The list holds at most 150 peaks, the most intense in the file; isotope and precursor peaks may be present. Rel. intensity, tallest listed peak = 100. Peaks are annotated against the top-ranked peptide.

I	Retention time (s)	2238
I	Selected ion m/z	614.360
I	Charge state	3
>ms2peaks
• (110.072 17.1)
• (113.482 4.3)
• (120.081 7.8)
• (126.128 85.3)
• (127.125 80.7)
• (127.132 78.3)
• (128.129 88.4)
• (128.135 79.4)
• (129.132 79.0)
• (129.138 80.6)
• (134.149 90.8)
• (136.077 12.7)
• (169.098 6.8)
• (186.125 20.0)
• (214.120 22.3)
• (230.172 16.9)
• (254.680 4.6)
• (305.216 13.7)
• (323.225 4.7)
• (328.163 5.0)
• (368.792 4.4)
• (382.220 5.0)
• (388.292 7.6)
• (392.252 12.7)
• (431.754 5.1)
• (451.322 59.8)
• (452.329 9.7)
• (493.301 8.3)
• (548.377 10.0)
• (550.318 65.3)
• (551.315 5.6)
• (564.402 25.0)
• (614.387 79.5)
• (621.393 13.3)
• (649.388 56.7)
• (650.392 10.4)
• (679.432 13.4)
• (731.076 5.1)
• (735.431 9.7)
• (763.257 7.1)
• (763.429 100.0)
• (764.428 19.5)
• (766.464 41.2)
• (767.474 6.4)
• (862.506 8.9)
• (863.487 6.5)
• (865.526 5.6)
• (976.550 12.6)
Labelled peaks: y1 +K(+304.21) at 451.322, y2 +L at 564.402, y3 +D at 679.432, y4 +S at 766.464, y5 +V at 865.526, b1 +(+304.21)-S at 392.252, b2 +T at 493.301, b3 +G at 550.318, b4 +V at 649.388, b5 +N at 763.429, b6 +V at 862.506, b7 +N at 976.550, a4 at 621.393, a5 at 735.431, int. VN-CO at 186.125, int. VN at 214.120, int. NVN at 328.163, intact tag at 305.216, reporter at 126.128, reporter at 127.125, reporter at 127.132, reporter at 128.129, reporter at 128.135, reporter at 129.132, reporter at 129.138, reporter at 134.149, y1 isotope at 452.329, b4 isotope at 650.392, b5 isotope at 764.428, y4 isotope at 767.474
Matches:
1. (+304.21)-STGVNVNVSDLK(+304.21): almost certain, 99%
Molecular formula: C67[13C]14H139N17[15N]4O26; Calculated mass: 1840.0551 Da; Intensity explained: 85%; Protein: Lysophospholipase D GDPD1 (Gdpd1, Q9CRY7); Organism: Mus musculus; Residues whose order the peaks leave open: none

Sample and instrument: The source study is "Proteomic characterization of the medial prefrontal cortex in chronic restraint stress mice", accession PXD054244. Taxonomy: Mus musculus. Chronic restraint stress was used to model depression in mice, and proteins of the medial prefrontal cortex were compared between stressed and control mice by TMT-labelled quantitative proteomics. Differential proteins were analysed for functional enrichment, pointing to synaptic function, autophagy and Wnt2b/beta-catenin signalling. Experimental condition: material: medial prefrontal cortex. Peptides were produced with trypsin as the protease. Data were collected on Orbitrap Fusion Lumos.